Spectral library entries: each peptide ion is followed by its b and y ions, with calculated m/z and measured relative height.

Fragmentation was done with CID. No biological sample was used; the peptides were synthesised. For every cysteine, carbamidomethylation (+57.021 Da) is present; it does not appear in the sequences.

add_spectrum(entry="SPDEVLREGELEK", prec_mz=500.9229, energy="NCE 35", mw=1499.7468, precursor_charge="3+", peak_list=[(185.092, 86, "b2"), (300.119, 52, "b3"), (389.239, 34, "y3"), (399.211, 52, "b7 2+"), (429.162, 52, "b4"), (430.727, 69, "y7 2+"), (463.733, 17, "b8 2+"), (487.269, 189, "y8 2+"), (492.243, 34, "b9 2+"), (528.230, 17, "b5"), (536.803, 241, "y9 2+"), (556.765, 34, "b10 2+"), (575.304, 17, "y5"), (601.325, 241, "y10 2+"), (613.307, 34, "b11 2+"), (641.314, 34, "b6"), (658.838, 999, "y11 2+"), (677.828, 34, "b12 2+"), (704.346, 34, "y6"), (707.365, 293, "y12 2+")])

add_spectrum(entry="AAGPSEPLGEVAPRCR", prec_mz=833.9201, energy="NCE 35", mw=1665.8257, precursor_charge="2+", peak_list=[(335.150, 60, "y2"), (384.188, 20, "b5"), (472.740, 30, "y8 2+"), (491.251, 10, "y3"), (513.230, 60, "b6"), (529.282, 40, "y9 2+"), (577.809, 999, "y10 2+"), (588.303, 160, "y4"), (610.283, 20, "b7"), (642.330, 220, "y11 2+"), (659.341, 110, "y5"), (666.849, 10, "b14 2+"), (685.846, 80, "y12 2+"), (723.367, 50, "b8"), (734.372, 200, "y13 2+"), (758.409, 300, "y6"), (762.883, 480, "y14 2+"), (780.389, 220, "b9"), (798.402, 140, "y15 2+"), (887.452, 30, "y7"), (909.431, 80, "b10"), (944.473, 80, "y8"), (1008.500, 60, "b11"), (1057.557, 20, "y9"), (1079.537, 70, "b12"), (1154.610, 200, "y10"), (1283.652, 20, "y11"), (1332.691, 70, "b14"), (1492.721, 80, "b15")])

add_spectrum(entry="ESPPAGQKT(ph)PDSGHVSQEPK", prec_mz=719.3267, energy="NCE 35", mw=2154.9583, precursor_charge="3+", peak_list=[(244.166, 41, "y2"), (373.208, 10, "y3"), (412.717, 31, "y7 2+"), (441.227, 21, "y8 2+"), (484.743, 216, "y9 2+"), (588.299, 62, "y5"), (590.783, 226, "y11 2+"), (638.266, 10, "b12 2+"), (667.305, 21, "b7"), (681.290, 999, "y12 2+"), (687.367, 185, "y6"), (745.338, 41, "y13 2+"), (824.426, 21, "y7"), (837.878, 41, "y15 2+"), (873.396, 31, "y16 2+"), (881.448, 10, "y8"), (892.386, 21, "b17 2+"), (921.923, 72, "y17 2+"), (956.907, 21, "b18 2+"), (968.480, 10, "y9"), (970.449, 41, "y18 2+"), (1005.434, 21, "b19 2+")])

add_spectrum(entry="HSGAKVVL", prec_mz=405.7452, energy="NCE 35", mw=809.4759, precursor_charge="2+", peak_list=[(132.102, 30, "y1"), (225.098, 200, "b2"), (231.170, 190, "y2"), (282.120, 220, "b3"), (290.664, 140, "b6 2+"), (330.239, 20, "y3"), (340.198, 999, "b7 2+"), (353.157, 60, "b4"), (481.252, 200, "b5"), (529.371, 10, "y5"), (580.320, 120, "b6"), (586.392, 200, "y6"), (673.424, 210, "y7"), (679.389, 50, "b7")])

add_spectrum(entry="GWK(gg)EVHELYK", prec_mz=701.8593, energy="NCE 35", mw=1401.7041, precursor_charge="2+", peak_list=[(244.108, 40, "b2"), (310.176, 180, "y2"), (357.682, 20, "b5 2+"), (394.719, 10, "y6 2+"), (423.260, 130, "y3"), (426.212, 450, "b6 2+"), (486.246, 350, "b3"), (490.733, 10, "b7 2+"), (547.275, 40, "b8 2+"), (552.303, 250, "y4"), (580.309, 999, "y8 2+"), (615.289, 100, "b4"), (628.807, 150, "b9 2+"), (673.349, 180, "y9 2+"), (689.362, 310, "y5"), (714.357, 50, "b5"), (788.430, 170, "y6"), (851.416, 240, "b6"), (917.473, 460, "y7"), (980.458, 140, "b7"), (1093.542, 210, "b8"), (1159.611, 70, "y8"), (1256.606, 210, "b9")])